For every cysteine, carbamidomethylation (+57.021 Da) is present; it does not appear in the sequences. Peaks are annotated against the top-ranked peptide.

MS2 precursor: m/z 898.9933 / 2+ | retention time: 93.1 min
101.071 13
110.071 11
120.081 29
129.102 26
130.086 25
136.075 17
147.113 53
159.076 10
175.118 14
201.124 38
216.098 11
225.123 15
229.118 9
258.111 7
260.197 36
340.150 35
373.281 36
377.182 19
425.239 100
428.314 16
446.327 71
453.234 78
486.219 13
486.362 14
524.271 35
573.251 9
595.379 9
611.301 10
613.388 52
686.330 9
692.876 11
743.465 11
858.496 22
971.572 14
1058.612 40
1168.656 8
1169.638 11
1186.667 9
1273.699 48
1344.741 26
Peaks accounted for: y1 147.113, y2 260.197, y3 373.281, y4 486.362, y6 743.465, y7 858.496, y8 971.572, y9 1058.612, y10 1186.667, y11 1273.699, y12 1344.741, b2 225.123, b3 340.150, b4 453.234, b5 524.271, b6 611.301, y1-H2O 129.102, y1-NH3 130.086, y10-H2O 1168.656, y10-NH3 1169.638, a4 425.239, internal AS 159.076, internal SL 201.124, internal SQ 216.098, internal LD 229.118, internal QE 258.111, internal LDQE 486.219, Imm-Q 101.071
Interpretation: [-17.0265]-QLDIASQSLDQEILLK
Estimated confidence: fairly high
Alternatives: none
Chemical formula: C79H133N19O28
Theoretical neutral mass: 1795.9567 Da
Cleavages seen: 13 of 15
Source protein: Bcl-2-like protein 13 (BCL2L13, Q9BXK5)
Taxon: Homo sapiens
Observed mass: 1795.972 Da

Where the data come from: Sample: Homo sapiens. Sample details: material: liver tissue; method: LC-MS/MS, Q Exactive HF. Note that fragmentation was by HCD.